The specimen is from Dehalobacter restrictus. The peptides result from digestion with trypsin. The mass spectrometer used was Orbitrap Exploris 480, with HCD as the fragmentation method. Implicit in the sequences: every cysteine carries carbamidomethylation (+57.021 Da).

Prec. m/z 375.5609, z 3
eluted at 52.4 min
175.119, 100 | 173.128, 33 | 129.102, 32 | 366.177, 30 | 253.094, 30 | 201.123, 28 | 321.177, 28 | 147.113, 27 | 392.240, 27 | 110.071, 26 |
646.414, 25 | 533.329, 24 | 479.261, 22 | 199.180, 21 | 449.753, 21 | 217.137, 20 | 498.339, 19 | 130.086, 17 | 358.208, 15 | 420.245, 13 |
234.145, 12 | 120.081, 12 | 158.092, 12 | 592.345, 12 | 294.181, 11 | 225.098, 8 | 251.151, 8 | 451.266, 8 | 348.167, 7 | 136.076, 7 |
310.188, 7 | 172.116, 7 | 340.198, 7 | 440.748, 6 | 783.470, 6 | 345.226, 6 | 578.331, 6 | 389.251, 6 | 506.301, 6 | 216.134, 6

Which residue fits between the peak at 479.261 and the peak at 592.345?
A difference of 113.084 is observed; it matches leucine or isoleucine (L/I), residue mass 113.084.

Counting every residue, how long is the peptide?
10 residues long.

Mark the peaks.
y1 at 147.113, y2 at 234.145, y3 at 321.177, y4 at 420.245, y5 at 533.329, y6 at 646.414, y7 at 783.470, y7 2+ at 392.240, y8 2+ at 449.753, b4 at 479.261, b5 at 592.345, y1-H2O at 129.102, y1-NH3 at 130.086, y2-H2O at 216.134, y8-H2O 2+ at 440.748, a2 at 199.180, a4 at 451.266, DH-CO internal at 225.098, HL internal at 251.151, DH internal at 253.094, IDH internal at 366.177, H immonium at 110.071

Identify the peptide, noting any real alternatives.
  LIDHLLVSSK, 99%

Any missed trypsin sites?
None were missed.

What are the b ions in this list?
b4 and b5.